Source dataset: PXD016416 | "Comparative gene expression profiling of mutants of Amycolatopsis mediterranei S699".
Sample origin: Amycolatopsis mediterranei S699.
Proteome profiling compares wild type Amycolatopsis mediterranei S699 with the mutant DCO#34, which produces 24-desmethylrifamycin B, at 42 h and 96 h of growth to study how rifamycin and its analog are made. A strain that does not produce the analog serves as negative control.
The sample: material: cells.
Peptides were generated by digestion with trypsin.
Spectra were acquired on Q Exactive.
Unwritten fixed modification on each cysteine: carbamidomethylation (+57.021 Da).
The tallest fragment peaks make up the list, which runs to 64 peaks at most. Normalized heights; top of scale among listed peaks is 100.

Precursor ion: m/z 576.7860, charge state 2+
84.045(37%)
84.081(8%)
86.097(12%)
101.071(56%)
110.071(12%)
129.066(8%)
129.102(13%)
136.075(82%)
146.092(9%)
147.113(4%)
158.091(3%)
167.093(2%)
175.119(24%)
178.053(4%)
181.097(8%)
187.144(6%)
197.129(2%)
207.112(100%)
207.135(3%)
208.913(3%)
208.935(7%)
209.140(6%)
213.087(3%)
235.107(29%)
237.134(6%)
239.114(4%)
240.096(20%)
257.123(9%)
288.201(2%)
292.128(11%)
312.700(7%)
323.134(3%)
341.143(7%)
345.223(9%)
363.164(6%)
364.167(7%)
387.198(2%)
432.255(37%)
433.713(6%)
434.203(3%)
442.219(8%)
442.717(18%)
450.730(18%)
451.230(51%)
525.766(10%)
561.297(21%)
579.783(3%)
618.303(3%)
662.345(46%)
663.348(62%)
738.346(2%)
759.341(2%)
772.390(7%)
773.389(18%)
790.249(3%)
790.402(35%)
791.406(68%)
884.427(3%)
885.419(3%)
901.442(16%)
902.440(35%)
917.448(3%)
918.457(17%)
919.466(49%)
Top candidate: AYQQTESGLR
Confidence: 0.99
Other possibilities: none
Modified residues: none | Molecular formula: C48H77N15O18 | Theoretical neutral mass: 1151.5571 Da | Share of listed intensity explained: 53% | Cleavages seen: 8 of 9 | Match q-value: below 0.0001 | Species: Amycolatopsis mediterranei | Precursor neutral mass: 1151.557 Da
Peak assignments:
  84.045 imm. E-H2O
  86.097 imm. L/I
  101.071 imm. Q
  136.075 imm. Y
  158.091 y1-NH3
  175.119 y1
  207.112 a2
  235.107 b2
  257.123 internal QQ
  288.201 y2
  292.128 internal YQ
  345.223 y3
  363.164 b3
  432.255 y4
  450.730 y8-H2O^2+
  561.297 y5
  662.345 y6
  772.390 y7-H2O
  790.402 y7
  901.442 y8-NH3
  918.457 y8